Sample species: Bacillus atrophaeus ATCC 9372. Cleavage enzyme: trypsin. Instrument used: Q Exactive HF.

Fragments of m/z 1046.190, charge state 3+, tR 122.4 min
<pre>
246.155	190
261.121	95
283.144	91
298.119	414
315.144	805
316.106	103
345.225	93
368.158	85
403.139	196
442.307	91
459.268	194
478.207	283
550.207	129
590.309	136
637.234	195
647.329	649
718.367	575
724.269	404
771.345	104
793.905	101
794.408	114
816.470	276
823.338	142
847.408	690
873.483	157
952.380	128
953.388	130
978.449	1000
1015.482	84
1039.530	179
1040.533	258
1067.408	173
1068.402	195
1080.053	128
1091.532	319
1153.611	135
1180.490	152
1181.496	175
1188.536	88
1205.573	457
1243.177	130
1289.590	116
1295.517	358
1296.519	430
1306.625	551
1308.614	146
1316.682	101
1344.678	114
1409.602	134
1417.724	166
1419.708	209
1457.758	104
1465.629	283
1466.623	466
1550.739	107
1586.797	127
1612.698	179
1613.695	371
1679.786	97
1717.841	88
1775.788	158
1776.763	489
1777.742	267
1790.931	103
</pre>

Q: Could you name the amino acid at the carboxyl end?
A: Arginine, R.

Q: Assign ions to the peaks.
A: 246.155 y2 +AR; 345.225 y3 +V; 459.268 y4 +N; 590.309 y5 +M; 647.329 y6 +G; 718.367 y7 +A; 847.408 y8 +E; 978.449 y9 +M; 1091.532 y10 +L; 1205.573 y11 +N; 1306.625 y12 +T; 1419.708 y13 +L; 1550.739 y14 +M; 1679.786 y15 +E; 442.307 b4; 816.470 b7 +C(cam)TI; 873.483 b8 +G; 1344.678 b13; 1457.758 b14 +I; 1586.797 b15 +E; 793.905 b15^2+; 1717.841 b16 +M; 1080.053 b20^2+; 1188.536 y11-17; 1289.590 y12-17; 1316.682 a13; 794.408 b15^2+ M+1

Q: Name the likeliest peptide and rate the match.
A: TKIVC(cam)TIGPASESIEMLTNLMEAGMNVAR (99%)
Another precursor seems to contribute: WQYFGIDLDEVSSFSC(cam)H, charge 2, m/z 1045.45; its peaks: 315.144 b2; 316.106 y2; 403.139 y3; 478.207 b3; 550.207 y4; 637.234 y5; 724.269 y6; 823.338 y7; 952.380 y8; 1067.408 y9; 1180.490 y10; 1295.517 y11; 1465.629 y13; 1612.698 y14